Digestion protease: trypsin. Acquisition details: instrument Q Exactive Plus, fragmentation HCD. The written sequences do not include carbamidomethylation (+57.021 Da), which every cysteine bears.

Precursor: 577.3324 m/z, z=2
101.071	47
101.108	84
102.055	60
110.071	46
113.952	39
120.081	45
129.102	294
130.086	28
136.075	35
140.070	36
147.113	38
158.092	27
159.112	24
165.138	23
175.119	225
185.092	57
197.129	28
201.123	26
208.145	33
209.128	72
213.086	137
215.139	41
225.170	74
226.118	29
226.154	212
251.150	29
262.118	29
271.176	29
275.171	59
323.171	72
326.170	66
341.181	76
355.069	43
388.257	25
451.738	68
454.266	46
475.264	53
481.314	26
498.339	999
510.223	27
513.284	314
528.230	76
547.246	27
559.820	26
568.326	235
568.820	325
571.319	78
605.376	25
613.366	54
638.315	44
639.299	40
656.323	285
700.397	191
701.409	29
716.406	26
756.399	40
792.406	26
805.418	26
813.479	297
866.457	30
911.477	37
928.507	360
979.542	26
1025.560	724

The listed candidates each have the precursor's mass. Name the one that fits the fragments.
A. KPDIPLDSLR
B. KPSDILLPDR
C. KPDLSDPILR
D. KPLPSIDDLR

Best fit: C
Looking at matched b and y ions, we get 11 for A, 7 for B, 14 for C and 7 for D.

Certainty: 99%
Ion assignments:
* 175.119 = y1
* 498.339 = y4
* 613.366 = y5
* 700.397 = y6
* 813.479 = y7
* 928.507 = y8
* 1025.560 = y9
* 513.284 = y9^2
* 226.154 = b2
* 341.181 = b3
* 454.266 = b4
* 656.323 = b6
* 866.457 = b8
* 979.542 = b9
* 158.092 = y1-17
* 271.176 = y2-17
* 481.314 = y4-17
* 911.477 = y8-17
* 208.145 = b2-18
* 209.128 = b2-17
* 323.171 = b3-18
* 638.315 = b6-18
* 639.299 = b6-17
* 101.108 = a1
* 568.326 = precursor-18^2
* 568.820 = precursor-17^2
* 185.092 = PD-28 internal
* 201.123 = LS internal
* 213.086 = PD internal
* 326.170 = PDL internal
* 528.230 = PDLSD internal